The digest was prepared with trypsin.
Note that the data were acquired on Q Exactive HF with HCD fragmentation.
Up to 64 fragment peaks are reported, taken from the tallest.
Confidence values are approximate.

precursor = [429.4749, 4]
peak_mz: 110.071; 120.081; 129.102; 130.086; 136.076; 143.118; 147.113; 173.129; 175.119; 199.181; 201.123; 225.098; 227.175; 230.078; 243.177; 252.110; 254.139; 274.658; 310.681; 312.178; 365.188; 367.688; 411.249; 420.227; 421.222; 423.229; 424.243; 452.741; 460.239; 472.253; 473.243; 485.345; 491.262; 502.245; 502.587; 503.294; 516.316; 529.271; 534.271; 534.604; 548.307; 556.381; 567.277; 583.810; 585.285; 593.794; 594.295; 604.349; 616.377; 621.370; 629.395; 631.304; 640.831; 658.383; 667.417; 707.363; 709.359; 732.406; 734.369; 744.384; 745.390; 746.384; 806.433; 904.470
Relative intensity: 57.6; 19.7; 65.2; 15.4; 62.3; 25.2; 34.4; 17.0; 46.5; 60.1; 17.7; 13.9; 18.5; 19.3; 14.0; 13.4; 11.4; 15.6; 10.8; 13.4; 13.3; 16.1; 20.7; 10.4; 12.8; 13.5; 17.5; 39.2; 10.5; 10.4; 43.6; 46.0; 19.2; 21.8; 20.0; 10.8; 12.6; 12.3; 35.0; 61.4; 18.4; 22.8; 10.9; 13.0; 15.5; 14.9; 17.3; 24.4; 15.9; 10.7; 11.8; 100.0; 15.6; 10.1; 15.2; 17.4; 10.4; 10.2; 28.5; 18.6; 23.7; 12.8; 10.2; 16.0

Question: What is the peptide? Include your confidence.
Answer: {"LPSHNVYGLGEHVHR": 0.99}

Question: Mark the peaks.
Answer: imm. Y at 136.076; y14^3 at 534.604; imm. H at 110.071; y1 at 175.119; y12^3 at 473.243; y8^2 at 452.741; y9^2 at 534.271; y6 at 734.369; y13^3 at 502.245; y3 at 411.249; b9^2 at 491.262; y4 at 548.307; y6^2 at 367.688; y8 at 904.470; y4^2 at 274.658; y11^2 at 640.831; y2 at 312.178; y10^2 at 583.810; y12^2 at 709.359

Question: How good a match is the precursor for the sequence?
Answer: Using the theoretical m/z of 429.4748, one obtains an error of +0.3 ppm.

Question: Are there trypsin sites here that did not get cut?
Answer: No, none.

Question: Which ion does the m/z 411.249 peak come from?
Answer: The ion y3 gives the peak at m/z 411.249; it corresponds to the last 3 residues (VHR), charge 1+.

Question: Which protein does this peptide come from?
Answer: alpha-glucosidase (si, A0A8D3C296), residues 219 to 233; it is shared, with other genes numbering 2.